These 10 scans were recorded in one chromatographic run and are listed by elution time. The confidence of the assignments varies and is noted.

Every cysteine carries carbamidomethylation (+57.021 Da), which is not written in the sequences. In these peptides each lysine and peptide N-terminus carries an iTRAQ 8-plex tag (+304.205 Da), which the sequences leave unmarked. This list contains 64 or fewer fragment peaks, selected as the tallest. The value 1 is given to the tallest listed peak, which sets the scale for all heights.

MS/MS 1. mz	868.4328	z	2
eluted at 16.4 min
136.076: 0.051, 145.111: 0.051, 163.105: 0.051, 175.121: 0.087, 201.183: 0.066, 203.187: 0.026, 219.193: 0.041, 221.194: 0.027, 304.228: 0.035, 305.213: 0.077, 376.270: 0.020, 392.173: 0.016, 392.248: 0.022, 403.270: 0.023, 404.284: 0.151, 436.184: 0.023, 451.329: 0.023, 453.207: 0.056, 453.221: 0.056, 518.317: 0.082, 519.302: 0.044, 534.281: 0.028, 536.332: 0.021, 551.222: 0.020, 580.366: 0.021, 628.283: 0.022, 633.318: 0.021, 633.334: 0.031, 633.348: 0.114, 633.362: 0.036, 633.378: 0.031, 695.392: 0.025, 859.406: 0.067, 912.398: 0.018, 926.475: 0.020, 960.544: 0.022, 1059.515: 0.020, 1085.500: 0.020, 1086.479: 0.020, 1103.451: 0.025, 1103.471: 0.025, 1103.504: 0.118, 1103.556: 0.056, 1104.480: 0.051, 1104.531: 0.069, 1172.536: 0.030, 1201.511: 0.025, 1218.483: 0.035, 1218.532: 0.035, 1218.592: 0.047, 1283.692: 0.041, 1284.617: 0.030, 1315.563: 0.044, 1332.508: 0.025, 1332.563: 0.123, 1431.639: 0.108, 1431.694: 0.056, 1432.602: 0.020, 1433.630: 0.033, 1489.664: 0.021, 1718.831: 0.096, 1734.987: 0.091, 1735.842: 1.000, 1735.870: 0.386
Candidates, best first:
1. VNN[Deamidated]TTGYIDYDR 0.60
Precursor neutral mass: 1734.851 Da
What each peak is: 175.121: y1; 453.207: y3; 1103.504: y9; 1218.532: y10; 1332.563: y11; 404.284: b1; 518.317: b2; 633.348: b3; 436.184: y3-17; 1085.500: y9-18; 1086.479: y9-17; 1201.511: y10-17; 1315.563: y11-17; 859.406: precursor-18^2; 1735.842: precursor; 136.076: Y immonium; 305.213: tag ion

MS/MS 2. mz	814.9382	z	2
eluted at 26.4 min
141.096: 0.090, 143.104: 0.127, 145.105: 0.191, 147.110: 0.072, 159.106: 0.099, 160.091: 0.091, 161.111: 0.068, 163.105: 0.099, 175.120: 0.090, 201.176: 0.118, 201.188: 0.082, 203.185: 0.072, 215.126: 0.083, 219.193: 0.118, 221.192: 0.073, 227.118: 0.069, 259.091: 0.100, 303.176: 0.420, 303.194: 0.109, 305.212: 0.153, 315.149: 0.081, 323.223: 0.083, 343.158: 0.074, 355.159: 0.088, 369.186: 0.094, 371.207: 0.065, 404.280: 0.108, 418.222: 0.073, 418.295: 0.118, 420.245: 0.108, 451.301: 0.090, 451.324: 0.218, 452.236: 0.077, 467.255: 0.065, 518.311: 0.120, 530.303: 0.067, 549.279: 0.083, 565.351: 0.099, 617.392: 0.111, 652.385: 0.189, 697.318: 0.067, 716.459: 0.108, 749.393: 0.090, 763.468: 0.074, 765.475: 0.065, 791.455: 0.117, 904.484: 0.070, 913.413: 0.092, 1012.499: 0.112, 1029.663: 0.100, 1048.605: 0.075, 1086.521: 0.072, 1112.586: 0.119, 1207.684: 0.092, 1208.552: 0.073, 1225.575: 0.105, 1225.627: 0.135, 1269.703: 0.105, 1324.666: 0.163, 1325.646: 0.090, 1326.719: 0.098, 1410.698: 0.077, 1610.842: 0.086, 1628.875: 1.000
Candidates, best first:
1. VNVVGQFYN[Deamidated]AGR 0.40
Precursor neutral mass: 1627.862 Da
What each peak is: 175.120: y1; 303.176: y3; 913.413: y8; 1012.499: y9; 1225.575: y11; 404.280: b1; 617.392: b3; 716.459: b4; 1048.605: b7; 1326.719: b9; 1208.552: y11-17; 1628.875: precursor; 305.212: tag ion

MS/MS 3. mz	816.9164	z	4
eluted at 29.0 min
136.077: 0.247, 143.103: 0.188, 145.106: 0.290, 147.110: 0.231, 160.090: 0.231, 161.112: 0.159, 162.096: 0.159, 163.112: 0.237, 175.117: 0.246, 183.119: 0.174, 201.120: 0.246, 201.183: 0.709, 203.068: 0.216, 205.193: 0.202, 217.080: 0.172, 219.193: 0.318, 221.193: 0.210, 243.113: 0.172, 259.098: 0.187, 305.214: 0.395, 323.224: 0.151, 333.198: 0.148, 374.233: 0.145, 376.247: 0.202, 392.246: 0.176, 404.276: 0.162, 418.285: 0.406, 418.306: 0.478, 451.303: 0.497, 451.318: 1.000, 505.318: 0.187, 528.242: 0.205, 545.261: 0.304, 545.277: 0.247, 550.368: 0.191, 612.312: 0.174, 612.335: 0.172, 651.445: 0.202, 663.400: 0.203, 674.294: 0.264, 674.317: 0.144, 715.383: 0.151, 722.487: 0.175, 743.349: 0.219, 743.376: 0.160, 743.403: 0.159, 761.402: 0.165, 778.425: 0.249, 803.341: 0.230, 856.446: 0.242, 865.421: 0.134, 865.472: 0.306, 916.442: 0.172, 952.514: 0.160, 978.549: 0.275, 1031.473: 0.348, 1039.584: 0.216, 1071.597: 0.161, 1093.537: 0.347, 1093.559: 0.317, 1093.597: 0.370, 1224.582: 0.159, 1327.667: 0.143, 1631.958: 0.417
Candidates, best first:
1. LSTGDSLDMTQQDESSIISN[Deamidated]DATVK 0.35
2. LSTGDSLDMTQQDESSIISNDATVK via the M+1 peak 0.35
The extra dalton could be deamidation or an isotope peak.
Precursor neutral mass: 3263.636 Da
What each peak is under the best match: 451.318: y1; 651.445: y3; 952.514: y6; 663.400: b4; 778.425: b5; 865.472: b6; 978.549: b7; 1093.559: b8; 305.214: tag ion

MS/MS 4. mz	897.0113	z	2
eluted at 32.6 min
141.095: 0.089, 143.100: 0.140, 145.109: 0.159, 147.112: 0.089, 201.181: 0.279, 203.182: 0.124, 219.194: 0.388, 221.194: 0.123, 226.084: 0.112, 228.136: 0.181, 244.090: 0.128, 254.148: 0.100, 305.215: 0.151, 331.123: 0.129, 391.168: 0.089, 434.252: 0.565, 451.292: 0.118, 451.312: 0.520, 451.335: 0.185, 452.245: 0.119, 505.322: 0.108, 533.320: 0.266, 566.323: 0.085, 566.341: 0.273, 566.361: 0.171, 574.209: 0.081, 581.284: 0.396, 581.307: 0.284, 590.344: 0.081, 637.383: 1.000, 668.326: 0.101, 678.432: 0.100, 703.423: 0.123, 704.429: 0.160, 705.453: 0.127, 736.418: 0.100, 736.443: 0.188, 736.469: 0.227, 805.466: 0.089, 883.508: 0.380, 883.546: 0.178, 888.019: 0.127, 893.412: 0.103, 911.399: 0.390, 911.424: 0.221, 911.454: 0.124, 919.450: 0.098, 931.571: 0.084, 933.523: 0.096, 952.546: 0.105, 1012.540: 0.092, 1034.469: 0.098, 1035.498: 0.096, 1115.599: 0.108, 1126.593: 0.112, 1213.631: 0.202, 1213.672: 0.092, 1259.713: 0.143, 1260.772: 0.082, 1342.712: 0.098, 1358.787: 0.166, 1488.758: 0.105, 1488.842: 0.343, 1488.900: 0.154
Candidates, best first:
1. EVGLTFYLN[Deamidated]K 0.70
2. EVGLTFYLNK via the M+1 peak 0.30
The extra dalton could be deamidation or an isotope peak.
Precursor neutral mass: 1792.008 Da
What each peak is under the best match: 451.312: y1; 566.341: y2; 434.252: b1; 533.320: b2; 590.344: b3; 703.423: b4; 1342.712: b9; 933.523: b6-18; 505.322: a2

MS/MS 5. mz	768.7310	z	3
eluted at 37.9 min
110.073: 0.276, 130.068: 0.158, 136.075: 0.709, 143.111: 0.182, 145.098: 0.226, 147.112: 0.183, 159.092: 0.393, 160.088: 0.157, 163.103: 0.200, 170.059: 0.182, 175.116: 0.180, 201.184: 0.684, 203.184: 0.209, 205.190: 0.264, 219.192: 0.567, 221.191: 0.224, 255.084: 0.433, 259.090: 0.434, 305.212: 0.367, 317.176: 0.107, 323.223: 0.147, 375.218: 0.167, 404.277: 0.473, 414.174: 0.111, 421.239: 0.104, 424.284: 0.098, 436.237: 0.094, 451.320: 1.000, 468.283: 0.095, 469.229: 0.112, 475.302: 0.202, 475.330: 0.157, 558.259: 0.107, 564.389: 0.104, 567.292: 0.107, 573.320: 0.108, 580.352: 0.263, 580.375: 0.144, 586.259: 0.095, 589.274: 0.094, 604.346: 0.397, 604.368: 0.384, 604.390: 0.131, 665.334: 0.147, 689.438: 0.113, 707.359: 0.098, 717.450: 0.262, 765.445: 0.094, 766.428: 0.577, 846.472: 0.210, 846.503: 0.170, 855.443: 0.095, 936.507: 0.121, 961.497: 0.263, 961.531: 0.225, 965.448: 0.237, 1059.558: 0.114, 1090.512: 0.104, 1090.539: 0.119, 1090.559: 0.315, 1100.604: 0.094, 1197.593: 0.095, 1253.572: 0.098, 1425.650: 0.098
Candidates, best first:
1. VAELEDEYN[Deamidated]GIWEK 0.80
2. VAELEDEYNGIWEK via the M+1 peak 0.10
The extra dalton could be deamidation or an isotope peak.
Precursor neutral mass: 2303.171 Da
What each peak is under the best match: 451.320: y1; 580.352: y2; 766.428: y3; 404.277: b1; 604.368: b3; 717.450: b4; 846.472: b5; 961.531: b6; 1090.559: b7; 1425.650: b10; 375.218: y3-17^2; 1197.593: y7-17; 136.075: Y immonium; 159.092: W immonium; 305.212: tag ion

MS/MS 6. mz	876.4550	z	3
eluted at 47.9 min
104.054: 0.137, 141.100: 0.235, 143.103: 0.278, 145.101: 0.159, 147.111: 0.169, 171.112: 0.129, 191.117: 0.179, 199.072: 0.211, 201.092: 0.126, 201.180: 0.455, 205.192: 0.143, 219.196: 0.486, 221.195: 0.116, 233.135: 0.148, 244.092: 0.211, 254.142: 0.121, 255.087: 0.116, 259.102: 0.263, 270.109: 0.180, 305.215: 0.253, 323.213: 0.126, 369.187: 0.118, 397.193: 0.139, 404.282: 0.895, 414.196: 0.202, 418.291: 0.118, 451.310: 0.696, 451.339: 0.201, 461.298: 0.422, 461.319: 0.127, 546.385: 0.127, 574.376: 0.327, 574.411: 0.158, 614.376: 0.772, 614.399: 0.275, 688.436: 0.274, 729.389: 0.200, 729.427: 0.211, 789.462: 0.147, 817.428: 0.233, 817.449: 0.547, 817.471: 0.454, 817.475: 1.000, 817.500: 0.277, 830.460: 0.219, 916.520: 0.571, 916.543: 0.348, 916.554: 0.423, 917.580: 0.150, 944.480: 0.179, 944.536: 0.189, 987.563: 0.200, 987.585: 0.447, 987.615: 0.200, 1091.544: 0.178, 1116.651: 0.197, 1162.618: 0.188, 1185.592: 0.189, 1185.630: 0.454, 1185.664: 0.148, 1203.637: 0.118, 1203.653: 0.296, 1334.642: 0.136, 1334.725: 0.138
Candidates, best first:
1. VGINEVAESMMAFNTN[Deamidated]YK 0.95
Monoisotopic mass: 2626.3232 Da; Precursor neutral mass: 2626.343 Da
What each peak is: 451.310: y1; 614.376: y2; 830.460: y4; 1162.618: y7; 404.282: b1; 461.298: b2; 574.376: b3; 688.436: b4; 817.471: b5; 916.543: b6; 987.585: b7; 1203.653: b9; 1185.630: b9-18; 546.385: a3; 414.196: internal-GINE; 104.054: M immonium; 305.215: tag ion

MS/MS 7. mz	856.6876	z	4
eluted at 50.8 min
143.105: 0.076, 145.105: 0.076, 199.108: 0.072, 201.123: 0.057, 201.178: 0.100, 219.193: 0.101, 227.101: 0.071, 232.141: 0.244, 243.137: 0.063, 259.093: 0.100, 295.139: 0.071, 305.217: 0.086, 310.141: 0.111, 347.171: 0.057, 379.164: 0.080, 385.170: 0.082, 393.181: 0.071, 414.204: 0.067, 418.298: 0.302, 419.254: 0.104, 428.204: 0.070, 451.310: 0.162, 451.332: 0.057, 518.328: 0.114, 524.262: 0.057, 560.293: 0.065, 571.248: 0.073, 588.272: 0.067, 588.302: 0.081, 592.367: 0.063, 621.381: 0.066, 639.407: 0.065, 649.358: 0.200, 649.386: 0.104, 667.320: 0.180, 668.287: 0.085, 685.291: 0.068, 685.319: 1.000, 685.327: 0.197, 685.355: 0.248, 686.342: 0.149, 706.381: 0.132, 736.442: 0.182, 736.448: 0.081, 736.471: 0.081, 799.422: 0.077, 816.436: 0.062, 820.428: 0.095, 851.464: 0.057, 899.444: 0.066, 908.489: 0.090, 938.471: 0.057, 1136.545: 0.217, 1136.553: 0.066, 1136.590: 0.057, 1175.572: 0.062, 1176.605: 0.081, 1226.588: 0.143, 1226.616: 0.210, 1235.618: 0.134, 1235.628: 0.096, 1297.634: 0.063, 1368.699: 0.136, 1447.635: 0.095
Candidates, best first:
1. NVMPGVESGIMSSVSFDSLELSDPTSK via the M+2 peak 0.90
Monoisotopic mass: 3420.7254 Da; Protein: ATP-dependent RNA helicase (Ahy_A10g047963, A0A445B3Y5); Protein's organism: Arachis hypogaea; Precursor neutral mass: 3422.721 Da (M+2 peak)
What each peak is: 451.310: y1; 639.407: y3; 736.448: y4; 851.464: y5; 419.254: b1; 518.328: b2; 649.358: b3; 621.381: a3

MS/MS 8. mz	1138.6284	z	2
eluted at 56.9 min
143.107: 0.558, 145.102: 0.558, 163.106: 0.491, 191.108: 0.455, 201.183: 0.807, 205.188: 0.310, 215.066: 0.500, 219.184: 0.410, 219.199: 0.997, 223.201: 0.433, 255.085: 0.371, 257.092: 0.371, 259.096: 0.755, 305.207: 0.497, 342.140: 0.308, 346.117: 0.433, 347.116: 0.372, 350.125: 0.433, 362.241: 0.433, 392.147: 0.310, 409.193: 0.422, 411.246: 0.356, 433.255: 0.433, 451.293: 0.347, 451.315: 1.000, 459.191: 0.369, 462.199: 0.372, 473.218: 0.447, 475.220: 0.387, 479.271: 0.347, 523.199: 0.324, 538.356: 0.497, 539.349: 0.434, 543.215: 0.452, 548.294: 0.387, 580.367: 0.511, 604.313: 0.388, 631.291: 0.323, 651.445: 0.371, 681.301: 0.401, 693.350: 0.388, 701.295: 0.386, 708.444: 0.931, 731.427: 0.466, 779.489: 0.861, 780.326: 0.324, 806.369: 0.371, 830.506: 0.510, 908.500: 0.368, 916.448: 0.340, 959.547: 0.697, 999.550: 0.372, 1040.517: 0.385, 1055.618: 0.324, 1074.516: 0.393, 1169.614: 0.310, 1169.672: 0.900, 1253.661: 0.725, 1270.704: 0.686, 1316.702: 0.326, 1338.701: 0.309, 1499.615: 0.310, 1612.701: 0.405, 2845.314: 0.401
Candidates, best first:
1. GAQAVVEYMTELVEK via the M+1 peak 0.99
Monoisotopic mass: 2274.2391 Da; Protein: Disease resistance R13L4/SHOC-2-like LRR domain-containing protein (Ahy_Scaffold1g107237, A0A444WV47); Protein's organism: Arachis hypogaea; Precursor neutral mass: 2275.242 Da (M+1 peak)
What each peak is: 451.315: y1; 580.367: y2; 1316.702: y8; 362.241: b1; 731.427: b5; 830.506: b6; 959.547: b7; 1253.661: b9

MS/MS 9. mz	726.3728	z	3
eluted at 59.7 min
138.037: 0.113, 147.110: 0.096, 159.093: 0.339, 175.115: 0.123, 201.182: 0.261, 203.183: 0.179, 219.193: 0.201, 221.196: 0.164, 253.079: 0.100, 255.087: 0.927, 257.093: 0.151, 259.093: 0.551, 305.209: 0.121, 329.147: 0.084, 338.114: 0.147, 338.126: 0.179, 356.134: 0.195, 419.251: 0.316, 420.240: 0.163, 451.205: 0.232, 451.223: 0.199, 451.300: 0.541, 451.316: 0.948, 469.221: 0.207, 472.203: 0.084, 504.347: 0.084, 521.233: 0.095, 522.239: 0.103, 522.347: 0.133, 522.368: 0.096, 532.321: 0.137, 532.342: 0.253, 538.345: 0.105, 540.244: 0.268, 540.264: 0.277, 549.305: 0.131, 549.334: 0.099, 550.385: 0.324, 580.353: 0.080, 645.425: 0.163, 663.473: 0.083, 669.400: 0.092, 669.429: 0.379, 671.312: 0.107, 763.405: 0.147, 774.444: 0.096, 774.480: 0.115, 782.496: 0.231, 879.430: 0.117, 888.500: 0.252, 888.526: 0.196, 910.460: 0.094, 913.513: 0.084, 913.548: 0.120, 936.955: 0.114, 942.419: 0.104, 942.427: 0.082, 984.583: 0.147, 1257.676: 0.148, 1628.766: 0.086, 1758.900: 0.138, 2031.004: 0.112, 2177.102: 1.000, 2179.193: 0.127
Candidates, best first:
1. DAEGQDVLLFVDNIFR plus a sodium ion in place of a proton (+21.982 Da), site not determined 0.40
Precursor neutral mass: 2176.097 Da
What each peak is: 175.115: y1; 549.305: y4; 763.405: y6; 910.460: y7; 879.430: y15^2; 420.240: b1; 942.419: b6; 1628.766: b12; 2177.102: precursor; 305.209: tag ion

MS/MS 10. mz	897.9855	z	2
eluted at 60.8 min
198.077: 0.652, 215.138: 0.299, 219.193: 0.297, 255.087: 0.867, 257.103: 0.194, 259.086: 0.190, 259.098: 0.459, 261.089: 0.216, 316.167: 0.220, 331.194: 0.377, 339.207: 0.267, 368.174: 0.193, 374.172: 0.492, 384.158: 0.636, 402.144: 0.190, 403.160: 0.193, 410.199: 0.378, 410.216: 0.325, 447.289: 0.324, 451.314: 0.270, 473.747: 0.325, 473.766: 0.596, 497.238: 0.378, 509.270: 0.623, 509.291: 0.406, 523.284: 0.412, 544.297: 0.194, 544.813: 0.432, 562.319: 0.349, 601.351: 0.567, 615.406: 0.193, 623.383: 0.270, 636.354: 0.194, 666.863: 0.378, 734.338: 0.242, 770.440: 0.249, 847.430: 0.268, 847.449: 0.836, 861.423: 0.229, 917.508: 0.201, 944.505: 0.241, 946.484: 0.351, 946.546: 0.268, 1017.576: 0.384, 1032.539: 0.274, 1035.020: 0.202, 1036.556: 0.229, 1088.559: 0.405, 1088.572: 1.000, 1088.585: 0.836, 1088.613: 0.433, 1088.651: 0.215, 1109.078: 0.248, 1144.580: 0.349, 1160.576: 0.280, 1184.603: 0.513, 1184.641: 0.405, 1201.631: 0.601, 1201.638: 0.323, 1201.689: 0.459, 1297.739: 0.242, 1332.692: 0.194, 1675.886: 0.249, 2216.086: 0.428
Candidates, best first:
1. AAN[Deamidated]GDIVAAIMELTT 0.98
Monoisotopic mass: 1793.9388 Da; Precursor neutral mass: 1793.956 Da
What each peak is: 447.289: b2; 562.319: b3; 847.449: b6; 1088.585: b9; 1201.689: b10; 1332.692: b11; 1675.886: b14; 544.297: b3-18; 1184.641: b10-17

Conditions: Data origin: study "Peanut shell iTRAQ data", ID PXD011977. Source species: Arachis hypogaea. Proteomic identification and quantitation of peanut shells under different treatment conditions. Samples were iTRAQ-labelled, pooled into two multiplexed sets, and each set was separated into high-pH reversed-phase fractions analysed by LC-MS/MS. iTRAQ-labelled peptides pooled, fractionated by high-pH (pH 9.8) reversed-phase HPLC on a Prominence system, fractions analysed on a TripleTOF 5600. Sample details: run type: fraction series; material: shell; extract: high-pH reversed-phase peptide fraction; itraq channels: mixed treatment conditions. The proteins underwent trypsin digestion. Measured on TripleTOF 5600.